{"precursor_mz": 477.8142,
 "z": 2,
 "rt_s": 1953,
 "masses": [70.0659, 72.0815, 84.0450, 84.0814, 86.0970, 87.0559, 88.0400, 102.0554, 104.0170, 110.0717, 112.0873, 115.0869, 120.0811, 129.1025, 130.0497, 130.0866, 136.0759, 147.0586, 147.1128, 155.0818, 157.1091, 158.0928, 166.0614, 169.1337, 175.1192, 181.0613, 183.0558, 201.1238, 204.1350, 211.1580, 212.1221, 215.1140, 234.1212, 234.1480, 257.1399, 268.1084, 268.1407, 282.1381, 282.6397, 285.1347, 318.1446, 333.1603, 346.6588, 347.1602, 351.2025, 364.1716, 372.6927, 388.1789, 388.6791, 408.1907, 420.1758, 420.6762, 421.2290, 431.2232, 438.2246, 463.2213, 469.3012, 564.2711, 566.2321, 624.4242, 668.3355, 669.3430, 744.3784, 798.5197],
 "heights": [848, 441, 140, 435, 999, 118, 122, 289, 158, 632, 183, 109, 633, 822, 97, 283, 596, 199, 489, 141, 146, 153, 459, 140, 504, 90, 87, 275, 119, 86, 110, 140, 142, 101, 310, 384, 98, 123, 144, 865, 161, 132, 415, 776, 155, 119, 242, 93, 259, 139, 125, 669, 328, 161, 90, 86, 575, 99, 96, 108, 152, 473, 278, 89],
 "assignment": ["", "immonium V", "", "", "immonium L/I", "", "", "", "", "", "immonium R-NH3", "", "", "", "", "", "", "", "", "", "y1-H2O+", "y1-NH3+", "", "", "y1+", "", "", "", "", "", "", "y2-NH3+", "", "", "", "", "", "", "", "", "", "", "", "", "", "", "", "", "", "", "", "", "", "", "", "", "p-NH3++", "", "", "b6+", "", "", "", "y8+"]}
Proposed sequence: RVVGIVVGR
Reliability: 90%
PTMs: none | Formula: C42H79N15O10 | Monoisotopic mass: 953.6134 Da | Cleavages seen: 3 of 8 | Order taken from the database: V2-V6, V7-G8

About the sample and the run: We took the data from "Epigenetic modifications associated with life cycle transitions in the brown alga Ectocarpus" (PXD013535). This one is from Ectocarpus siliculosus. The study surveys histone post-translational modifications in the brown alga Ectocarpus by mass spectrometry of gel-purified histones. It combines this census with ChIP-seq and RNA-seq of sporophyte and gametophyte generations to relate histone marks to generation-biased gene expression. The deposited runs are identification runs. The sample: strain: Ec32; material: histones from isolated nuclei; extract: acid-extracted histones, SDS-PAGE gel band, protease digest. The digestion used trypsin. Instrument used: Q Exactive HF-X. Fragmentation used: HCD.